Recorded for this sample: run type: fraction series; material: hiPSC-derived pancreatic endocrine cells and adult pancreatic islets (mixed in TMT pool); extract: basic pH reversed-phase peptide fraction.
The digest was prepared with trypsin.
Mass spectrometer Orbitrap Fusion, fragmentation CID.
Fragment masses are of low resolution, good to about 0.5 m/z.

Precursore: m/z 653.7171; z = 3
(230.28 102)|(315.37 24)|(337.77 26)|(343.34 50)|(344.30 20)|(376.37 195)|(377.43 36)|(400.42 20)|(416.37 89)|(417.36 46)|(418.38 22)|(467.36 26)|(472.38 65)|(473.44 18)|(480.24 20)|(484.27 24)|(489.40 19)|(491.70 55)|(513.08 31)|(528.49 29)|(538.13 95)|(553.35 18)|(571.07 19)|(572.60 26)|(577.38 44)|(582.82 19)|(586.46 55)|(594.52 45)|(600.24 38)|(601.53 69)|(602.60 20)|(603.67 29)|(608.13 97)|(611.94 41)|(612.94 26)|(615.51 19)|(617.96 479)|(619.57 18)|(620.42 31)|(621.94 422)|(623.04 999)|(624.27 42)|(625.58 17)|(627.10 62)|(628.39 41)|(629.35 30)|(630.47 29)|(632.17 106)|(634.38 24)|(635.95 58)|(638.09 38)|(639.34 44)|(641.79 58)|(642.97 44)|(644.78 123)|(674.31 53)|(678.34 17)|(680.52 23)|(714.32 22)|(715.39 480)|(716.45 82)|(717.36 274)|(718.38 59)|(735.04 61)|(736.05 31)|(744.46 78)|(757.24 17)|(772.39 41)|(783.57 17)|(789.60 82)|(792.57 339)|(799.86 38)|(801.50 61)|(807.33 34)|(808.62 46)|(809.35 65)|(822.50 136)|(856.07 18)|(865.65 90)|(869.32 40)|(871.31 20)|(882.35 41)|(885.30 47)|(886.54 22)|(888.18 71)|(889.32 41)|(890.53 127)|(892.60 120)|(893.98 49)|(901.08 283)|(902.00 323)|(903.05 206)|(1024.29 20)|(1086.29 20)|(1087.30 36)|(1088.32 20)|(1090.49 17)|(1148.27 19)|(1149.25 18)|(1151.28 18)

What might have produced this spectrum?
[+229.1629]-IEQDGIK[+229.1629]PEDK[+229.1629] (very high, 99%)

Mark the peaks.
b1+ 343.34; y1+ 376.37; y1+ isotope 377.43; b2+ 472.38; b2+ isotope 473.44; y5++ 538.13; y6++ 594.52; b3+ 600.24; y3+ 620.42; b7++ 621.94; y7++ 623.04; y8++ 680.52; b4+ 715.39; b4+ isotope 716.45; y4+ 717.36; y4+ isotope 718.38; b5+ 772.39; b10++ 792.57